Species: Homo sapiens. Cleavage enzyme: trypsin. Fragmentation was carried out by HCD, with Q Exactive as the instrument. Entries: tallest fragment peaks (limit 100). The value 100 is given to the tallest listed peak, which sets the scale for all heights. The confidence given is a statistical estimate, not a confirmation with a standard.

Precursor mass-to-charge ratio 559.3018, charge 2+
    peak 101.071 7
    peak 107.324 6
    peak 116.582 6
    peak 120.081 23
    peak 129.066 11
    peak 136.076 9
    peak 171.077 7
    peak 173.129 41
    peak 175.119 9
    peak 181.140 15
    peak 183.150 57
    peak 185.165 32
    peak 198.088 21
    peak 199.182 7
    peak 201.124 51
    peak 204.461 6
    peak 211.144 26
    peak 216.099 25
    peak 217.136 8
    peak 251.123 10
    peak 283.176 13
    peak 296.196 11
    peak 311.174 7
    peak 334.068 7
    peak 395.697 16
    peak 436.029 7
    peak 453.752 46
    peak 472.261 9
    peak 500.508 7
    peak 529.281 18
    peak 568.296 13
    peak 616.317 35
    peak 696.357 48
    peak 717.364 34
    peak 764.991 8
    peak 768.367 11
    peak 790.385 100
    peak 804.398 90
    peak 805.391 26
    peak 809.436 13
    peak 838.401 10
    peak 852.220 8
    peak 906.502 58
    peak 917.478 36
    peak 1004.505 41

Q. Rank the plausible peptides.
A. ISISTSGGSFR(+6.02)
Estimated confidence: 99%

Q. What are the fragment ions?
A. y1 (181.140), y4 (472.261), y5 (529.281), y6 (616.317), y7 (717.364), y8 (804.398), y9 (917.478), y10 (1004.505), b2 (201.124), b9 (790.385), b3-18 (296.196), a2 (173.129), immonium F (120.081)

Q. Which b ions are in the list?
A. b2 and b9.

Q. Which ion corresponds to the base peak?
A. m/z 790.385 is identified as b9, representing the first 9 residues (ISISTSGGS), charge 1+.

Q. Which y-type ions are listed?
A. y1, y4, y5, y6, y7, y8, y9 and y10.

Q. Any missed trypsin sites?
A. Missed sites: 0.